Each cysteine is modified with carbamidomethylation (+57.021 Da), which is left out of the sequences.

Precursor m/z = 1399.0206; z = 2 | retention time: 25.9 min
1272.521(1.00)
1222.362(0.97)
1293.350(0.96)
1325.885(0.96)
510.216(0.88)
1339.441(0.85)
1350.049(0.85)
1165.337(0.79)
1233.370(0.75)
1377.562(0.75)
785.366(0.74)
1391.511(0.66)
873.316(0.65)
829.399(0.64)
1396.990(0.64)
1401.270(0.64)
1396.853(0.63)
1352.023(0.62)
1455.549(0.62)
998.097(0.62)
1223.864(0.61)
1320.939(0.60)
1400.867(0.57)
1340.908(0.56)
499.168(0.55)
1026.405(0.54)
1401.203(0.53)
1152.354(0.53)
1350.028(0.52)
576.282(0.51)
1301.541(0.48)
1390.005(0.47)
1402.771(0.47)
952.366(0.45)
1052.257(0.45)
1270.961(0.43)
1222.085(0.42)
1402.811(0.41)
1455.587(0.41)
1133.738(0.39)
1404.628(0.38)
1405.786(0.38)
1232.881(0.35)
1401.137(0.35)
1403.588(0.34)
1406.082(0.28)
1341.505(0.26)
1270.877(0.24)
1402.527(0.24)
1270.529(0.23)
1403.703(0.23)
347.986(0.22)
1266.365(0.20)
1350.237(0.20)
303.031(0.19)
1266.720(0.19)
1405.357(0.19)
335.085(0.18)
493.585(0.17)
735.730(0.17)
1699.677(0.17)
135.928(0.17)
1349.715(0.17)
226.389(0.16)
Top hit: WAHDKFSGEEGEIEDDES(+79.97)GT(+79.97)ENR (prob. 40%) / WAHDKFS(+79.97)GEEGEIEDDES(+79.97)GTENR (prob. 20%)
Measured neutral mass: 2796.027 Da
Identified fragments, assuming the first: 510.216 is b4; 785.366 is b6; 1293.350 is y10-H2O; 1350.028 is p-H3PO4^2+; 1390.005 is p-H2O^2+; 1455.549 is y12-H3PO4

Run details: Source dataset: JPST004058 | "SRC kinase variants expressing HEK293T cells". Origin (species): Homo sapiens. Sample details: strain: HEK293T; material: cell lysate; extract: TiO2 phosphopeptide enrichment. Proteolysis was carried out with trypsin.